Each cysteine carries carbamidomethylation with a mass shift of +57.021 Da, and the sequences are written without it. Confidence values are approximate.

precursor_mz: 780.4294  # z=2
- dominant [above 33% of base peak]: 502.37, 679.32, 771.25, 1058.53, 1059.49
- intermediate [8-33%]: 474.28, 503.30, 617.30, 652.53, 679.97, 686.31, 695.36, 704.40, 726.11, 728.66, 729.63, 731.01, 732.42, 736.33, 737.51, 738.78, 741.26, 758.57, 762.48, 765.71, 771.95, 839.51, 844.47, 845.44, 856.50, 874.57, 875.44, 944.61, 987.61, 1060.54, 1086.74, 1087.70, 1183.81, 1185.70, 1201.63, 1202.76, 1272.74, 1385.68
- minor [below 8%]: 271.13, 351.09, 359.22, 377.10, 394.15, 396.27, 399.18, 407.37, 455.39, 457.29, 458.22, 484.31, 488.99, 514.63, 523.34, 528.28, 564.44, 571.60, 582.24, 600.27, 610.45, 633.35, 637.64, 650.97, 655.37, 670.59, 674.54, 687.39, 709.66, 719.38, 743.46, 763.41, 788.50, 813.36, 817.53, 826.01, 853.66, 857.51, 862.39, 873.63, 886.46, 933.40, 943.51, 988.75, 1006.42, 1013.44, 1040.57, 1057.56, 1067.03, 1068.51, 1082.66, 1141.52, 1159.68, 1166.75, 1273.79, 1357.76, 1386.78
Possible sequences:
1. SDRDVLGISDTLIR | very strong, 99%
Explained intensity: 57% | Bonds covered: 12 of 13 | Precursor neutral mass: 1558.844 Da | Order not shown by the fragments: S1-D2
Fragment matches: 271.13 y2-NH3 | 359.22 b3 | 457.29 b4-NH3 | 474.28 b4 | 484.31 y4-H2O | 502.37 y4 | 503.30 y4 13C | 617.30 y5 | 679.32 y12²⁺ | 686.31 b6 | 704.40 y6 | 743.46 b7 | 771.25 precursor-H2O²⁺ | 817.53 y7 | 839.51 b8-NH3 | 856.50 b8 | 874.57 y8 | 875.44 y8 13C | 943.51 b9 | 987.61 y9 | 988.75 y9 13C | 1040.57 b10-H2O | 1058.53 b10 | 1059.49 b10 13C | 1086.74 y10 | 1087.70 y10 13C | 1141.52 b11-H2O | 1159.68 b11 | 1183.81 y11-H2O | 1201.63 y11 | 1272.74 b12 | 1273.79 b12 13C | 1385.68 b13 | 1386.78 b13 13C

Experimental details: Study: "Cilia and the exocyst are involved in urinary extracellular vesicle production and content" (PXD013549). The sample is from Canis lupus familiaris. Recorded for this sample: strain: MDCK; material: extracellular vesicles from conditioned medium; medium: MEM with 5% exosome-depleted FBS; extract: ultracentrifugation pellet, tryptic digest. Proteolysis was carried out with trypsin. Mass spectrometer used: LTQ Orbitrap Elite. Fragment masses are of low resolution, good to about 0.5 m/z.